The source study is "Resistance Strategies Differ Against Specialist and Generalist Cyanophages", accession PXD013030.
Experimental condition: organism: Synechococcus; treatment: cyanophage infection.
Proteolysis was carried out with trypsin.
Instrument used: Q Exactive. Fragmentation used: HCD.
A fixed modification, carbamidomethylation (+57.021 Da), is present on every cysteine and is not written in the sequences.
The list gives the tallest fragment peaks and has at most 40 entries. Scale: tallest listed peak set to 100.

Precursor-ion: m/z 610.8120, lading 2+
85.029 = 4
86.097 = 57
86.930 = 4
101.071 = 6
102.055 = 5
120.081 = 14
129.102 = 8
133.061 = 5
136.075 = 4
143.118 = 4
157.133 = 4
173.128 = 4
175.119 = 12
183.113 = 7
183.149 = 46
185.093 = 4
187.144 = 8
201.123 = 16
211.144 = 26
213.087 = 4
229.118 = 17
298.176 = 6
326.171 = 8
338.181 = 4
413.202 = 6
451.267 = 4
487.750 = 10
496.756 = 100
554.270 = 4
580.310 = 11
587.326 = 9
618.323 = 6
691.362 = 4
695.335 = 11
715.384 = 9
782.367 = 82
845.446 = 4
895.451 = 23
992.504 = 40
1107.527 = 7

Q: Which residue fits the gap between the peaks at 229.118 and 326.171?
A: They sit 97.053 apart, and that matches proline (P) (residue mass 97.053).

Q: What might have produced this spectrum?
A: IDPLSDELYR (0.99)

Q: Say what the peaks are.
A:
175.12,y1
338.18,y2
451.27,y3
580.31,y4
695.34,y5
782.37,y6
895.45,y7
992.50,y8
496.76,y8^2+
1107.53,y9
554.27,y9^2+
229.12,b2
326.17,b3
487.75,y8-18^2+
201.12,a2
298.18,a3
183.15,int(PL-28)
185.09,int(DP-28)
211.14,int(PL)
213.09,int(DP)
413.20,int(DPLS)
86.10,L/I immonium
102.06,E immonium
136.08,Y immonium

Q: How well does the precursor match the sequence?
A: Theoretical m/z = 610.8115, thus error = +0.8 ppm.

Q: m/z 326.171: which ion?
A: m/z 326.171 is labelled b3, which refers to the first 3 residues (IDP), charge 1+.